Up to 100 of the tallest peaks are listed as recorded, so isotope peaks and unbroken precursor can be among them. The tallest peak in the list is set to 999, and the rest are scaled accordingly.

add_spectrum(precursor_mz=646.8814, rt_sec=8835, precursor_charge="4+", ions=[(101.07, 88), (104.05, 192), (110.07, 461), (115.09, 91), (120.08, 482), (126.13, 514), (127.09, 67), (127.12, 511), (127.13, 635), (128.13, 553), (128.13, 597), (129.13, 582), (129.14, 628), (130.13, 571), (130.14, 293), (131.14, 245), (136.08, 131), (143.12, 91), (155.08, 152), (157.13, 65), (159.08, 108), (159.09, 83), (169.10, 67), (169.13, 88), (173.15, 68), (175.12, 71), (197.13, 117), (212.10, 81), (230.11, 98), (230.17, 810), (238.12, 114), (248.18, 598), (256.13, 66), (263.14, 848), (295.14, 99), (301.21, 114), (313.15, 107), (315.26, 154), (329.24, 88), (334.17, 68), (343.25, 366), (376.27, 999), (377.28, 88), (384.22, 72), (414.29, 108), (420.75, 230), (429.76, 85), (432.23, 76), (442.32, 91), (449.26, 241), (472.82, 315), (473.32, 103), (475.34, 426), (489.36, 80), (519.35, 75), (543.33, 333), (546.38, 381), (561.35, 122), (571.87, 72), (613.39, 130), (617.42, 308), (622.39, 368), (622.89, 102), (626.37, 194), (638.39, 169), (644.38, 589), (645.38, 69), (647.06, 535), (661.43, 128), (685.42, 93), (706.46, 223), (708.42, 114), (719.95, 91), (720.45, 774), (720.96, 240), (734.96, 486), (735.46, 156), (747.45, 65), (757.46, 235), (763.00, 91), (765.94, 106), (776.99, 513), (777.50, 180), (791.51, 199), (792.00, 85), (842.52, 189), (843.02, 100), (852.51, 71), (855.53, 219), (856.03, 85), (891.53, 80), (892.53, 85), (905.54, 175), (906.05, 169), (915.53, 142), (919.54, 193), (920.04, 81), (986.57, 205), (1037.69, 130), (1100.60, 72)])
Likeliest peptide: [TMT6plex]-LPFK[TMT6plex]PTTPVIMVGPGTGVAPF
P(correct): 0.99
Modified residues: a TMT 6/10/11-plex tag on the N-terminus and a TMT 6/10/11-plex tag on K4
Monoisotopic mass: 2583.4904 Da
Error: +2.3 ppm
Matched intensity: 49%
Protein match: NADPH--cytochrome P450 reductase (Por, P37040)
Organism: Mus musculus
Peak identities: 104.05 Imm-M, 120.08 Imm-F, 126.13 tag reporter, 127.12 tag reporter, 127.13 tag reporter, 128.13 tag reporter, 128.13 tag reporter, 129.13 tag reporter, 129.14 tag reporter, 130.13 tag reporter, 130.14 tag reporter, 131.14 tag reporter, 212.10 int. GPG, 230.17 tag ion, 238.12 int. PGT-H2O, 256.13 int. PGT, 263.14 y2, 313.15 int. GPGT, 315.26 a1, 334.17 y3, 343.25 b1, 472.82 b4++, 473.32 b4++ M+1, 571.87 b6++, 613.39 b7-H2O++, 622.39 b7++, 622.89 b7++ M+1, 720.45 b9++, 720.96 b9++ M+1, 776.99 b10++, 777.50 b10++ M+1, 842.52 b11++, 843.02 b11++ M+1

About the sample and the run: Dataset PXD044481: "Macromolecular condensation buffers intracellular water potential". Sample organism: Mus musculus. Sample details: material: primary lung fibroblasts; tmt channels: control, hypoosmotic, hyperosmotic, low temperature, high temperature (duplicates) mixed in one run. Digestion of the proteins employed trypsin. Acquisition: HCD on Q Exactive.